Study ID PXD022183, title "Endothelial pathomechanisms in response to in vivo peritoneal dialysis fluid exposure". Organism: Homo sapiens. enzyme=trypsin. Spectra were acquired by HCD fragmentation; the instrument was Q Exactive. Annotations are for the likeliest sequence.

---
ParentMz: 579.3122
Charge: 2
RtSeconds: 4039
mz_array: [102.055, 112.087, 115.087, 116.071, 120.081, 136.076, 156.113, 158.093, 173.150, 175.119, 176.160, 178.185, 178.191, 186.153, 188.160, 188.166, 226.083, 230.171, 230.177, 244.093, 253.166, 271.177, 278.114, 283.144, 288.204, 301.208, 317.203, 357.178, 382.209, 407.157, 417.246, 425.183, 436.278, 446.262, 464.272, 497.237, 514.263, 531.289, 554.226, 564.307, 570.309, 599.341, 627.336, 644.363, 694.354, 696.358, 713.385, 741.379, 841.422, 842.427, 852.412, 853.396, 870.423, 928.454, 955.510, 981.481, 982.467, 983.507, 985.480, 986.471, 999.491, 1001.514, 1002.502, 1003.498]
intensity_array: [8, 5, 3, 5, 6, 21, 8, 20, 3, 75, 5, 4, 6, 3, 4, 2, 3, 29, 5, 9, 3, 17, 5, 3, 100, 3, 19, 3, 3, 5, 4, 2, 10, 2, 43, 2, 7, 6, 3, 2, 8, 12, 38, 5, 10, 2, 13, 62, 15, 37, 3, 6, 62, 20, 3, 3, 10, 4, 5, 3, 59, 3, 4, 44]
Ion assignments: y2 288.20, y1 175.12, b4 741.38, b5 870.42, b2 464.27, b3 627.34, a5 842.43, tag ion 230.17, imm. Y 136.08, y1-NH3 158.09, b1 317.20, y2-NH3 271.18, y6 841.42, a4 713.39, a3 599.34, y5 694.35, a2 436.28, int(NE) 244.09, imm. E 102.06, precursor-H2O++ 570.31, y4-NH3 514.26, imm. F 120.08, b5-NH3 853.40, y4 531.29, imm. R-NH3 112.09, int(YN) 278.11, int(YNE) 407.16, b6 983.51, y3 417.25, int(NEL) 357.18, a6 955.51, int(NE-H2O) 226.08, b5-H2O 852.41, int(FYNE) 554.23, b2-H2O 446.26, int(FYN) 425.18
Shortlist:
1. (+229.16)-SFYNELR 99%
Modifications: a TMT 6/10/11-plex tag on the N-terminus | Calculated monoisotopic mass: 1156.6080 Da | Precursor error: +1.6 ppm | Measured neutral mass: 1156.610 Da | Specificity: one end was not made by the enzyme